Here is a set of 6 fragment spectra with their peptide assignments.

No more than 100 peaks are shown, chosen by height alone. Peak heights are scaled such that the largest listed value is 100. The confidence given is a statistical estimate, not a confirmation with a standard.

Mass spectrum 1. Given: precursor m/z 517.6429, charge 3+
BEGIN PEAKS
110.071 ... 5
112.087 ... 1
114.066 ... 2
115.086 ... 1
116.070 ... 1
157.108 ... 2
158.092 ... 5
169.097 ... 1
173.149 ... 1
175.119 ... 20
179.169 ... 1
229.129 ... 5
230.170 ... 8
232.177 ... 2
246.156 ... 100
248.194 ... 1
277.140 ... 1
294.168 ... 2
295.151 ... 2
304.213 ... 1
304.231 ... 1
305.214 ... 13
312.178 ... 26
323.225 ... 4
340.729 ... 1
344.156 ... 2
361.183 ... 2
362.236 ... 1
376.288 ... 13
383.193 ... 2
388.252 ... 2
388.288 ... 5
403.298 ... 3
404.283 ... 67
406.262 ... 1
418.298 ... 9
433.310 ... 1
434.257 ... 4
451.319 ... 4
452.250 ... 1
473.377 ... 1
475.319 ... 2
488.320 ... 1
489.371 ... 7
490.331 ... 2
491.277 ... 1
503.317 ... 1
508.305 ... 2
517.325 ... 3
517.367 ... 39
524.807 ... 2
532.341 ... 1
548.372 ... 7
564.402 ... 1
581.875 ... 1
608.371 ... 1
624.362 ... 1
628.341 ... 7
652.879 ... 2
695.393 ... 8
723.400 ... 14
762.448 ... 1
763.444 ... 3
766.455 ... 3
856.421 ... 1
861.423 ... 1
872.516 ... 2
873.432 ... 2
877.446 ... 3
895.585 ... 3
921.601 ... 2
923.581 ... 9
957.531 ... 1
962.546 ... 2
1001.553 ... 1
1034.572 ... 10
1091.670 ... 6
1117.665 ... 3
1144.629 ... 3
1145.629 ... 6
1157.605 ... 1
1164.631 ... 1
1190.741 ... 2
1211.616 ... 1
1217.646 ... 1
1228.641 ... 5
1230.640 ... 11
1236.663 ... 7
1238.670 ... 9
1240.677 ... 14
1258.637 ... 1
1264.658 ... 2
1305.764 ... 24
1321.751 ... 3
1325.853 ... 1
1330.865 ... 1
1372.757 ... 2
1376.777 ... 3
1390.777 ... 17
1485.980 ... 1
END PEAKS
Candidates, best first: {"(tmtpro)-EGK(tmtpro)PAVDAR": "very high"}
PTMs: a TMTpro tag on the N-terminus and a TMTpro tag on K3
Measured neutral mass: 1549.907 Da
Assignments:
112.087 → imm R-NH3
157.108 → y1-H2O
158.092 → y1-NH3
175.119 → y1
229.129 → y2-NH3
246.156 → y2
305.214 → whole tag
344.156 → y3-NH3
361.183 → y3
383.193 → PAVD internal
406.262 → a1
434.257 → b1
491.277 → b2
628.341 → y6
895.585 → a3
923.581 → b3
1091.670 → b5
1117.665 → y8
1190.741 → b6
1305.764 → b7

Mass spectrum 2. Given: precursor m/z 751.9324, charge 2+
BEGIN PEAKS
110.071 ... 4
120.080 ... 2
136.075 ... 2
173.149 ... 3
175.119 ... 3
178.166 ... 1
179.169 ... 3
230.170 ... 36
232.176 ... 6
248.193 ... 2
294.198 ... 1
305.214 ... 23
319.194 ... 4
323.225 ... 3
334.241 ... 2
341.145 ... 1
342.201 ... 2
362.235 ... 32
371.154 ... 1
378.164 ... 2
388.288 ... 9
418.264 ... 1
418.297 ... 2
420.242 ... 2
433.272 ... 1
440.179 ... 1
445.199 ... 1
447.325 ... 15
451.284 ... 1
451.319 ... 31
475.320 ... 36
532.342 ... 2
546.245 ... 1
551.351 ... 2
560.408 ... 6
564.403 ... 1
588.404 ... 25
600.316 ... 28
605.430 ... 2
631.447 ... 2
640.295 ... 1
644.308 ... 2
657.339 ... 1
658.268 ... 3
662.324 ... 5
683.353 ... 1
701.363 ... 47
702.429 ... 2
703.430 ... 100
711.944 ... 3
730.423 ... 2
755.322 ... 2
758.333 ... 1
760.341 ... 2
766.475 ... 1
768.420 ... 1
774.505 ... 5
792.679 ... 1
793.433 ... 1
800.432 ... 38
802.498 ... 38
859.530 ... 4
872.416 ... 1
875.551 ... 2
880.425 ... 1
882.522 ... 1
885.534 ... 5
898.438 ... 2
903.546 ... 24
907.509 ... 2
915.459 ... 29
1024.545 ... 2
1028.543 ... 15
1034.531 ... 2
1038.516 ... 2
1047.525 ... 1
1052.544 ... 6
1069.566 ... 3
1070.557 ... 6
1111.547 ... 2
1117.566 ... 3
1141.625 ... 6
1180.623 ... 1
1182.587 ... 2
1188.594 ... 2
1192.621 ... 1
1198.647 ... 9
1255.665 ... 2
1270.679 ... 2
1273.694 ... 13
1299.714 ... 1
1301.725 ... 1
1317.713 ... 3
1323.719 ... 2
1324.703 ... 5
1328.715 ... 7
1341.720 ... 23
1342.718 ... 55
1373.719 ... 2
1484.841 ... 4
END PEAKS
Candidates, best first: {"[+304.2071]-GLLDVTC[+45.9877]K[+304.2071]": "high"}
Measured neutral mass: 1501.850 Da
Assignments:
305.214 → whole tag
334.241 → a1
342.201 → LLD internal
362.235 → b1
447.325 → a2
451.319 → y1
475.320 → b2
560.408 → a3
588.404 → b3
600.316 → y2
683.353 → y3-H2O
701.363 → y3
703.430 → b4
774.505 → a5
800.432 → y4
802.498 → b5
875.551 → a6
885.534 → b6-H2O
898.438 → y5-NH3
903.546 → b6
915.459 → y5
1024.545 → a7
1028.543 → y6
1034.531 → b7-H2O
1052.544 → b7
1141.625 → y7

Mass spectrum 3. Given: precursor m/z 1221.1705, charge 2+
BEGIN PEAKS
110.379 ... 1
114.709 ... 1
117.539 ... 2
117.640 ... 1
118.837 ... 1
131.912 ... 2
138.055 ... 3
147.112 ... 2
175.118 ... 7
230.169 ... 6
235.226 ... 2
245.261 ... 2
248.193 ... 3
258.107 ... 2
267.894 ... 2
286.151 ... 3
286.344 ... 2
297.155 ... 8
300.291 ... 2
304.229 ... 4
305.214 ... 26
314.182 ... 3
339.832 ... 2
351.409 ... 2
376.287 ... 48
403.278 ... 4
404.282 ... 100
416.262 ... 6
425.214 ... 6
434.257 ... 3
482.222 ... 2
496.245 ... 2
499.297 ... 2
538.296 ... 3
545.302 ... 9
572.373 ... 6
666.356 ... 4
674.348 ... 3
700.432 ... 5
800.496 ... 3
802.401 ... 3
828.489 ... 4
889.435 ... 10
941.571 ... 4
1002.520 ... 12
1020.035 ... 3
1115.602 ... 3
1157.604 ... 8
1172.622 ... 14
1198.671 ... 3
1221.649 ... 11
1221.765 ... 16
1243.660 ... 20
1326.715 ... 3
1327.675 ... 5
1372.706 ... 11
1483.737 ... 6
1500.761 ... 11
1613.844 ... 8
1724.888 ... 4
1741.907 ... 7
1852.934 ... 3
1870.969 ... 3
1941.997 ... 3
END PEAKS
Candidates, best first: {"(tmtpro)-VPAQQLQEAGILSQEELQR": "very high"}
PTMs: a TMTpro tag on the N-terminus
Measured neutral mass: 2440.326 Da
Assignments:
175.118 → y1
258.107 → QE internal
286.151 → y2-NH3
297.155 → PAQ internal
305.214 → whole tag
376.287 → a1
404.282 → b1
416.262 → y3
425.214 → PAQQ internal
538.296 → PAQQL internal
545.302 → y4
572.373 → b3
666.356 → PAQQLQ internal
674.348 → y5
700.432 → b4
800.496 → a5
802.401 → y6
828.489 → b5
889.435 → y7
941.571 → b6
1002.520 → y8
1115.602 → y9
1172.622 → y10
1198.671 → b8
1243.660 → y11
1372.706 → y12
1483.737 → y13-NH3
1500.761 → y13
1613.844 → y14
1724.888 → y15-NH3
1741.907 → y15
1852.934 → y16-NH3

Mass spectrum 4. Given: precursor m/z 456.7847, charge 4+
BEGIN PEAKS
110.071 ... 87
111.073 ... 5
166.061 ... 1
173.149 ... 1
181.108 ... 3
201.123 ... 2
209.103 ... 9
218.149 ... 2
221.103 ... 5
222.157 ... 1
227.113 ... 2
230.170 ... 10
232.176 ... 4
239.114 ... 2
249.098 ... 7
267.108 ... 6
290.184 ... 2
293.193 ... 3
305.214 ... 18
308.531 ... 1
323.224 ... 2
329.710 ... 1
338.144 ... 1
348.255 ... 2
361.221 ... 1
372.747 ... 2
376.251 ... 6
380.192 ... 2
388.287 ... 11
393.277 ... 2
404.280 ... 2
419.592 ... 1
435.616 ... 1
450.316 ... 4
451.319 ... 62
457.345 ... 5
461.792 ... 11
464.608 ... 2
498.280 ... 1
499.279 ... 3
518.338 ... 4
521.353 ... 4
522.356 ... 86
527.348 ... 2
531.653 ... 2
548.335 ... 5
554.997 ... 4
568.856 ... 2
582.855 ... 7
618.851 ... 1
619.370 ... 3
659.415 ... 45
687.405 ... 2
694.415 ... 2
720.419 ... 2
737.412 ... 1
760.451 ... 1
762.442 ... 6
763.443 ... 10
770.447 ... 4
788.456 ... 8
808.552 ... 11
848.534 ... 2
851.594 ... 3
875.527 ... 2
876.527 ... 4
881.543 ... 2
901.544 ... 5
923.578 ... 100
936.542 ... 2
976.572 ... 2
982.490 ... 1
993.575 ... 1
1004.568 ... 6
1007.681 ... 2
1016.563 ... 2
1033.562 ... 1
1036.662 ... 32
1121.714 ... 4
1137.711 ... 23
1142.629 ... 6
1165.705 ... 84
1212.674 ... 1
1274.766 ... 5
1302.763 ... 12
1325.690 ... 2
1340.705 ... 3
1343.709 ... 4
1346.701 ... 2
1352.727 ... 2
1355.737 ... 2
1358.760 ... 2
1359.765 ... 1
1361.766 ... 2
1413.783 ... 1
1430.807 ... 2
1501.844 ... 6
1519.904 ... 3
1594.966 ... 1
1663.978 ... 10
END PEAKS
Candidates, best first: {"(tmtpro)-AK(tmtpro)DIEHAK(tmtpro)": "very high"}
PTMs: a TMTpro tag on the N-terminus, a TMTpro tag on K2 and a TMTpro tag on K8
Measured neutral mass: 1823.110 Da
Assignments:
110.071 → imm H
111.073 → imm H iso1
181.108 → HA-CO internal
209.103 → HA internal
239.114 → EH-CO internal
249.098 → EH-H2O internal
267.108 → EH internal
305.214 → whole tag
338.144 → EHA internal
348.255 → a1
376.251 → b1
380.192 → IEH internal
451.319 → y1
522.356 → y2
548.335 → K(tmtpro)D internal
659.415 → y3
687.405 → b7 2+
770.447 → y4-H2O
788.456 → y4
808.552 → b2
901.544 → y5
923.578 → b3
1016.563 → y6
1036.662 → b4
1137.711 → a5
1165.705 → b5
1274.766 → a6
1302.763 → b6

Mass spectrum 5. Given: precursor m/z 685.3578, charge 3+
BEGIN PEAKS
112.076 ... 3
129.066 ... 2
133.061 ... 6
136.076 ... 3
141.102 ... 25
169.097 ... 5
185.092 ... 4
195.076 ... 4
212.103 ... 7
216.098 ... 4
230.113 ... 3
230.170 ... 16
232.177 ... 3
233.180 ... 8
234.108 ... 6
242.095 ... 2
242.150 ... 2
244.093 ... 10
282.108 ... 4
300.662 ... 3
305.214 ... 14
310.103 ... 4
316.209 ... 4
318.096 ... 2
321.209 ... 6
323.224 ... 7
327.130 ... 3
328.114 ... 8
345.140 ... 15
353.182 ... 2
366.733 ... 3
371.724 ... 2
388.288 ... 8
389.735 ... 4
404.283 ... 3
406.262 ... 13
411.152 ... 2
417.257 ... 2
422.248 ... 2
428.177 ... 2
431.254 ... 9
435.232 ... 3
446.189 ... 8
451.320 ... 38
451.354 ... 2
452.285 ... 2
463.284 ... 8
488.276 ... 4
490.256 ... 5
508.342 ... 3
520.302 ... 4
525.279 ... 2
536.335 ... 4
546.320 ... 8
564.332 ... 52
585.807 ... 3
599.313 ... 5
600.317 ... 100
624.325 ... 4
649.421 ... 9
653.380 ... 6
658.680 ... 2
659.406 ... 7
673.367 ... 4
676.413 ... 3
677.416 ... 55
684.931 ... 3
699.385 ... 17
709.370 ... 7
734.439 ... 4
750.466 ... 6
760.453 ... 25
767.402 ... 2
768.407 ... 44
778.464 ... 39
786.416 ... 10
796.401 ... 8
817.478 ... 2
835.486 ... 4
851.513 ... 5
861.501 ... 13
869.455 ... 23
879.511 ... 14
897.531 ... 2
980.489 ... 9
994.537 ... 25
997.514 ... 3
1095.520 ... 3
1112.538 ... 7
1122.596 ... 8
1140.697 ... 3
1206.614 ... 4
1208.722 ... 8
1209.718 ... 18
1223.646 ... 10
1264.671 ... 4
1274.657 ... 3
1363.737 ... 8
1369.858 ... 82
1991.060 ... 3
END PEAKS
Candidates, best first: {"[+304.2071]-TGTLTTNQM[+15.9949]SVC[+45.9877]K[+304.2071]": "high"}
Measured neutral mass: 2053.052 Da
Assignments:
216.098 → TN internal
300.662 → y2 2+
305.214 → whole tag
406.262 → b1
451.320 → y1
463.284 → b2
536.335 → a3
546.320 → b3-H2O
564.332 → b3
600.317 → y2
649.421 → a4
659.406 → b4-H2O
677.416 → b4
699.385 → y3
750.466 → a5
760.453 → b5-H2O
768.407 → y4-H2O
778.464 → b5
786.416 → y4
796.401 → y11 2+
851.513 → a6
861.501 → b6-H2O
869.455 → y5-CH4SO
879.511 → b6
997.514 → y6-CH4SO

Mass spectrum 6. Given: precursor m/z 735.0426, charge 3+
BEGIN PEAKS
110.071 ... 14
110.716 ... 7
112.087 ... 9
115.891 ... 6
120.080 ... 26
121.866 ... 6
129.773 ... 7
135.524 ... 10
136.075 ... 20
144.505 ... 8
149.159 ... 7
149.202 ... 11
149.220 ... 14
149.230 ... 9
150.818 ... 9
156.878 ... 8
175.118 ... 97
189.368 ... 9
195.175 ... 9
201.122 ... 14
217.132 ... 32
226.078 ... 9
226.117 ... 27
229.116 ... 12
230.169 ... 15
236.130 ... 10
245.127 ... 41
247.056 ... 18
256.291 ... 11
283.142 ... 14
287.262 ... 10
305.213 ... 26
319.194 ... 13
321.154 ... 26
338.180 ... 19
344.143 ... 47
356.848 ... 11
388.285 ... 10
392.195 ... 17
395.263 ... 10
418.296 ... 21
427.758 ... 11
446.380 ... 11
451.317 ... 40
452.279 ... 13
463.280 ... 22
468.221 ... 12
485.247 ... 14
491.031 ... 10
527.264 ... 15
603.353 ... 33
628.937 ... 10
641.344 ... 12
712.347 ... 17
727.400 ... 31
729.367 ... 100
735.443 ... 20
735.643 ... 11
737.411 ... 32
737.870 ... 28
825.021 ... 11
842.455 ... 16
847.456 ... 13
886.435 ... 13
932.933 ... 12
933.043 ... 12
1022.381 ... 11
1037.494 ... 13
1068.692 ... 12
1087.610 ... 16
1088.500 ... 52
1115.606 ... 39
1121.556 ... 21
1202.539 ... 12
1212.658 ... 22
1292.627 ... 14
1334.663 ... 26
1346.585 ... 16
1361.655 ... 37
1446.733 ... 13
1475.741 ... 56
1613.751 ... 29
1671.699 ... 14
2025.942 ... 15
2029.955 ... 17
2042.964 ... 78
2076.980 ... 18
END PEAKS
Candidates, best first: {"[+304.2071]-ERPGLGSNPC[+45.9877]IPFFYR": "high"}
Measured neutral mass: 2202.106 Da
Assignments:
112.087 → imm R-NH3
120.080 → imm F
136.075 → imm Y
175.118 → y1
305.213 → whole tag
321.154 → y2-NH3
338.180 → y2
392.195 → PFF internal
468.221 → y3-NH3
485.247 → y3
712.347 → y5-NH3
727.400 → b4-NH3
729.367 → y5
737.870 → b11 2+
842.455 → y6
1087.610 → a8
1088.500 → y8
1115.606 → b8
1202.539 → y9
1212.658 → b9
1346.585 → y11
1361.655 → b10
1613.751 → y14

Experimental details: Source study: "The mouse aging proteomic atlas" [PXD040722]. The sample under study is from Mus musculus. The digest was prepared with trypsin. Instrument used: Orbitrap Fusion Lumos.